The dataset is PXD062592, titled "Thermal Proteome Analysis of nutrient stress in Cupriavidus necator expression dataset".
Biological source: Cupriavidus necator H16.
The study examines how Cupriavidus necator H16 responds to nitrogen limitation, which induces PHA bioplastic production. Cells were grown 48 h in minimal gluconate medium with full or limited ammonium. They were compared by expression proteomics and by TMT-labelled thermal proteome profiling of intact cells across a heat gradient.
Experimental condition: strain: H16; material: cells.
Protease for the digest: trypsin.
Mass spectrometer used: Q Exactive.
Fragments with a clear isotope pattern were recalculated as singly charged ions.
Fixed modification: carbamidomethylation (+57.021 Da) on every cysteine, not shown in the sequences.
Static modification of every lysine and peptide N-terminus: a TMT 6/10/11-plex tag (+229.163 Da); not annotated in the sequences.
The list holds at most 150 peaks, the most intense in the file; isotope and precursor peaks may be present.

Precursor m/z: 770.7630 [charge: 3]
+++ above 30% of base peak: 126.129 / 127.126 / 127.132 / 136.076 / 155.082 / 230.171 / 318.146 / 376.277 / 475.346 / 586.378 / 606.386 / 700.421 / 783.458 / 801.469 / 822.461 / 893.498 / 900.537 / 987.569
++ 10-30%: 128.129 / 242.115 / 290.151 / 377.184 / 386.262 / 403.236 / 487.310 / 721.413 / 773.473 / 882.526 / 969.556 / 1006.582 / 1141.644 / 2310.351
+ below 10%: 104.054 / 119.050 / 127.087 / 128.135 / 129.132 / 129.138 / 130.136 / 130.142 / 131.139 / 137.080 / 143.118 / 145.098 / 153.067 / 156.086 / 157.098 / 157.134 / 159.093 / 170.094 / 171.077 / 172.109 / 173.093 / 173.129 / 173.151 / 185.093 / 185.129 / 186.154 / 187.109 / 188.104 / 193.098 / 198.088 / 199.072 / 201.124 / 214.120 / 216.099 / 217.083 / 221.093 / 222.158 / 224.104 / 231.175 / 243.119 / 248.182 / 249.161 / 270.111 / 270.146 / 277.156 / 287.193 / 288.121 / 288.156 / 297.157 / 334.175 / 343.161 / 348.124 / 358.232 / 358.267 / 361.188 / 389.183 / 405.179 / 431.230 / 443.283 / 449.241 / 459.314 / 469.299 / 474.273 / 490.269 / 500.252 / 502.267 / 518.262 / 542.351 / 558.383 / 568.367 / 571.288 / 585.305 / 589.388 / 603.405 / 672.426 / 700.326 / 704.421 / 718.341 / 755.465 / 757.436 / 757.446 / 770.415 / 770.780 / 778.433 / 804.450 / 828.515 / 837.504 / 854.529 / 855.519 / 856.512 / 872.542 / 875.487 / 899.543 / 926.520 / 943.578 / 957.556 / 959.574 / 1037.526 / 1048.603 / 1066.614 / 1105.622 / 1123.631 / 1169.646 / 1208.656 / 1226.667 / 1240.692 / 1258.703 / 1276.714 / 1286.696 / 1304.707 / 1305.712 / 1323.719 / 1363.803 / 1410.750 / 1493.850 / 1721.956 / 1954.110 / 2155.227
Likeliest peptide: GVTVNTVSPGYIATDMVK
Confidence: 0.99
Modifications: only the fixed ones; Chemical formula: C97[13C]8H174N22[15N]2O31S; Calculated mass: 2309.2707 Da; Error: -1.5 ppm; Explained intensity: 87%; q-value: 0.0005; Protein: Acetoacetyl-CoA reductase (phaB, P14697); Protein positions: 175-192; Protein's organism: Cupriavidus necator; Precursor neutral mass: 2309.267 Da; Stretches of unproven order: none
Fragment matches: 376.277 = y1; 475.346 = y2; 606.386 = y3; 721.413 = y4; 822.461 = y5; 893.498 = y6; 1006.582 = y7; 1169.646 = y8; 1226.667 = y9; 1323.719 = y10; 1410.750 = y11; 287.193 = b1; 386.262 = b2; 487.310 = b3; 586.378 = b4; 700.421 = b5; 801.469 = b6; 900.537 = b7; 987.569 = b8; 1141.644 = b10; 1304.707 = b11; 804.450 = y5-H2O; 875.487 = y6-H2O; 1208.656 = y9-H2O; 469.299 = b3-H2O; 568.367 = b4-H2O; 783.458 = b6-H2O; 882.526 = b7-H2O; 969.556 = b8-H2O; 1066.614 = b9-H2O; 1123.631 = b10-H2O; 1286.696 = b11-H2O; 358.267 = a2; 459.314 = a3; 558.383 = a4; 672.426 = a5; 773.473 = a6; 872.542 = a7; 959.574 = a8; 1276.714 = a11; 127.087 = int PG-CO; 145.098 = int AT-CO; 155.082 = int PG; 157.098 = int SP-CO; 157.134 = int IA-CO; 173.093 = int AT; 173.129 = int VT-CO; 185.093 = int SP; 185.129 = int IA; 187.109 = int VS; 188.104 = int NT-CO; 193.098 = int GY-CO; 198.088 = int NT-H2O; 199.072 = int TD-H2O; 201.124 = int VT; 214.120 = int VN; 216.099 = int NT; 217.083 = int TD; 221.093 = int GY; 224.104 = int SPG-H2O; 242.115 = int SPG; 249.161 = int YI-CO; 270.111 = int ATD-H2O; 270.146 = int TVS-H2O; 277.156 = int YI; 288.121 = int ATD; 288.156 = int TVS; 318.146 = int PGY; 334.175 = int GYI; 348.124 = int TDM; 405.179 = int SPGY; 431.230 = int PGYI; 449.241 = int YIAT; 502.267 = int PGYIA; 104.054 = imm. M; 136.076 = imm. Y; 230.171 = cleaved tag; 126.129 = tag reporter; 127.126 = tag reporter; 127.132 = tag reporter; 128.129 = tag reporter; 128.135 = tag reporter; 129.132 = tag reporter; 129.138 = tag reporter; 130.136 = tag reporter; 130.142 = tag reporter; 131.139 = tag reporter; 137.080 = imm. Y isotope; 156.086 = int PG isotope; 231.175 = cleaved tag isotope; 243.119 = int SPG isotope; 1305.712 = b11 isotope